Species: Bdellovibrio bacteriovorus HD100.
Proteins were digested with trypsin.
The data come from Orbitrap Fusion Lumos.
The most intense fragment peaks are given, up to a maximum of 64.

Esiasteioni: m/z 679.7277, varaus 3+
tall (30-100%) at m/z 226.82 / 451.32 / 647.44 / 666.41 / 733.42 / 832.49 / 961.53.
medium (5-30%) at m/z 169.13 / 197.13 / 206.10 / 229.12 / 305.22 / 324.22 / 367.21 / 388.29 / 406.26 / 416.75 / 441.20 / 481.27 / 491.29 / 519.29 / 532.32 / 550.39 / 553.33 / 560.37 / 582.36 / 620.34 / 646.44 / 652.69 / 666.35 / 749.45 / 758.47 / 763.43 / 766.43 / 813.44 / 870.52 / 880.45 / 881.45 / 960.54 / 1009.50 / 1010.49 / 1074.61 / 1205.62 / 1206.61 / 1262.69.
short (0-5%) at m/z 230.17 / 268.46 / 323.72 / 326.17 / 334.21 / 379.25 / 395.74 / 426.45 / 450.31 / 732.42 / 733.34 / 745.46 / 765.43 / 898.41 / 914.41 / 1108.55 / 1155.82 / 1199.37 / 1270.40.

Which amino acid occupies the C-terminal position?
Residue: lysine (K).

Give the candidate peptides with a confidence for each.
{"[TMTpro]-WELVELMGQPVK[TMTpro]": "99%"}

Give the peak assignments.
169.13  int(PV-28)
197.13  int(PV)
229.12  int(VE)
305.22  intact tag
324.22  y3(2+)
451.32  y1
491.29  b1
550.39  y2
620.34  b2
647.44  y3
733.42  b3
758.47  y4-17
765.43  y11-17(2+)
832.49  b4
961.53  b5
1074.61  b6

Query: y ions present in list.
y1, y2 and y3.

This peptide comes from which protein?
DUF306 domain-containing protein (Bd2650, Q6MJW6), residues 16 to 27.

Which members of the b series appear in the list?
b1, b2, b3, b4, b5 and b6.

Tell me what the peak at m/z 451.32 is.
Peak m/z 451.32 -> y1: the last residue (K), charge 1+.